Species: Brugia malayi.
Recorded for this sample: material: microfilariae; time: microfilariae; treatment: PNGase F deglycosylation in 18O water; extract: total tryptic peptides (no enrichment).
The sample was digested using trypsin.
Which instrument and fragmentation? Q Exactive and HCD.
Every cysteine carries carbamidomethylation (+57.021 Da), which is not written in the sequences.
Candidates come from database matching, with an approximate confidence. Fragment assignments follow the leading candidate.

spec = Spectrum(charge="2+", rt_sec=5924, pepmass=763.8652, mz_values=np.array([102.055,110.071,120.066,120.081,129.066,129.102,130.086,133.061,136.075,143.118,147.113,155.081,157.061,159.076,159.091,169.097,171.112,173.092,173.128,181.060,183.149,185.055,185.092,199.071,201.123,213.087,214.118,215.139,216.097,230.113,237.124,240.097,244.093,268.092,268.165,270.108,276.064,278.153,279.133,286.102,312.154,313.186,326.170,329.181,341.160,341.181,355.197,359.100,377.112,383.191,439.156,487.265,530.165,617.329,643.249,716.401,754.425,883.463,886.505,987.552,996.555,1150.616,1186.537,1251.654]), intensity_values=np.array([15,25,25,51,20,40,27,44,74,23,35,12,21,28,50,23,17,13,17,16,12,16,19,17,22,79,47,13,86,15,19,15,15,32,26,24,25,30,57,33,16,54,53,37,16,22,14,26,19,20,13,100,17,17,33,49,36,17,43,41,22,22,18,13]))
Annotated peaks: y1 +K = 147.113, y2 +M = 278.153, y6 = 716.401, y8 +GL = 886.505, y9 +T = 987.552, y10 +Y = 1150.616, y11 +T = 1251.654, b2 +DC = 276.064, b3 +T = 377.112, y1-18 = 129.102, y1-17 = 130.086, y11-18^2+ = 617.329, b3-18 = 359.100, internal GLP = 268.165, internal LPD = 326.170, internal GLPD = 383.191, immonium Y = 136.075
Matches:
1) DCTYTGLPDLLMK, 99%
Modifications: only the fixed ones
Calculated monoisotopic mass: 1525.7157 Da
Share of listed intensity explained: 30%
Bonds covered: 7 of 12
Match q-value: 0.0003
Protein: BMA-YKT-6, isoform b (bma-ykt-6, A0A0J9Y474)
Location: 119-131
Measured neutral mass: 1525.716 Da
Order taken from the database: D1-C2, G6-L7, P8-L11